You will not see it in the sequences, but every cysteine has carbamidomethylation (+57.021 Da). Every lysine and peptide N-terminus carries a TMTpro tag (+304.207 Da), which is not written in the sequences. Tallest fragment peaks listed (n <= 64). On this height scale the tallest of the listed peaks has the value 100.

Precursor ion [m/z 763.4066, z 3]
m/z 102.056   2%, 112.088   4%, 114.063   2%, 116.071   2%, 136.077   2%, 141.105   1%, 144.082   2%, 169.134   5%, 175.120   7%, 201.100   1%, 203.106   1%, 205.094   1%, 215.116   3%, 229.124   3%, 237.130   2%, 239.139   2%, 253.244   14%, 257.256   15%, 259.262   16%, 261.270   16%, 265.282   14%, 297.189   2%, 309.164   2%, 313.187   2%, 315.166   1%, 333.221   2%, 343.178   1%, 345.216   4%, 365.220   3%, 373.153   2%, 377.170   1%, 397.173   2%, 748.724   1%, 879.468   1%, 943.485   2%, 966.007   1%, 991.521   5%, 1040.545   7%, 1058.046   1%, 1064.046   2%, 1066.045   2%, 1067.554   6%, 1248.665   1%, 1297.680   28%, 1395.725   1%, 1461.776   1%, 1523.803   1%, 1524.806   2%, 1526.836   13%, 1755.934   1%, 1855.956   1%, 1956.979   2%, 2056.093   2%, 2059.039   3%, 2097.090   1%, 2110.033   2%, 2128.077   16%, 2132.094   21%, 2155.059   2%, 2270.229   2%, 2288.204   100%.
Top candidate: EVTELDTRPPVSEAEVGR 90%
Chemical formula: C91[13C]7H163N25[15N]2O35
Calculated monoisotopic mass: 2287.1980 Da
Precursor mass error: -0.0 ppm
Share of listed intensity explained: 45%
Explained peaks: y(1) = 175.12, y(9) = 943.49, y(10) = 1040.55, y(12) = 1297.68, b(6) = 991.52, b(8) = 1248.67, b(13)^2 = 879.47, y(2)-NH3 = 215.12, b(11)-NH3 = 1524.81, b(17)-NH3 = 2097.09, precursor = 2288.20, imm E = 102.06, imm R-NH3 = 112.09

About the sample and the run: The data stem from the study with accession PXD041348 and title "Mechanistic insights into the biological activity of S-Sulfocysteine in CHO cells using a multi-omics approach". The sample derives from Cricetulus griseus. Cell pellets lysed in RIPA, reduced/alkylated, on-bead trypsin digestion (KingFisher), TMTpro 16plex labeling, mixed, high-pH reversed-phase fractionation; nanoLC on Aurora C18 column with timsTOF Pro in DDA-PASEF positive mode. Sample details: run type: fraction series; strain: CHO-K1 GS; material: cells; extract: tryptic peptides, high pH reversed-phase fraction; fraction: fraction 1. Protease for the digest: trypsin. Tandem mass spectra were obtained on timsTOF Pro.